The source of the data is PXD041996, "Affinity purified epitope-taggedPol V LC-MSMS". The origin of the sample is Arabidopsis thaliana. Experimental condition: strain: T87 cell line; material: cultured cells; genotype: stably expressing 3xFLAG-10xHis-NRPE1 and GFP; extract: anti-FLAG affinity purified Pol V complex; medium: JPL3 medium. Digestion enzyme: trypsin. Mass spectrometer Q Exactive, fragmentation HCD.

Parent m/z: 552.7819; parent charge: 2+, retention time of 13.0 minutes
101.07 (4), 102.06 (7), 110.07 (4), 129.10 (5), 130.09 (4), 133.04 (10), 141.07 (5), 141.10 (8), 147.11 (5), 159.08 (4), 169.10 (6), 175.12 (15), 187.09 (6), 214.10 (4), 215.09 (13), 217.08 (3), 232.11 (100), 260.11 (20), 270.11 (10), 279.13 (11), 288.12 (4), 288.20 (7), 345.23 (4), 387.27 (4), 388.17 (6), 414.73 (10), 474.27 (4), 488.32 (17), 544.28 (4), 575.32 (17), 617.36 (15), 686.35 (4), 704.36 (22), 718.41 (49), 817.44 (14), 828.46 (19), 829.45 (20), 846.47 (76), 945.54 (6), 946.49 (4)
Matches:
  ASELETEVAR (confident)
Modified residues: none | Elemental formula: C45H77N13O19 | Calculated monoisotopic mass: 1103.5459 Da | Error: +3.1 ppm | Cleavages seen: 7 of 9 | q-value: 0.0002 | Neutral mass: 1103.549 Da | Residues the ladder does not order: A1-S2, V8-A9
Peaks accounted for:
| m/z | ion |
|---|---|
| 175.12 | y1 +R |
| 345.23 | y3 +VA |
| 474.27 | y4 +E |
| 575.32 | y5 +T |
| 704.36 | y6 +E |
| 817.44 | y7 +L |
| 946.49 | y8 +E |
| 159.08 | b2 +AS |
| 288.12 | b3 +E |
| 686.35 | y6-H2O |
| 141.07 | b2-H2O |
| 270.11 | b3-H2O |
| 102.06 | imm E |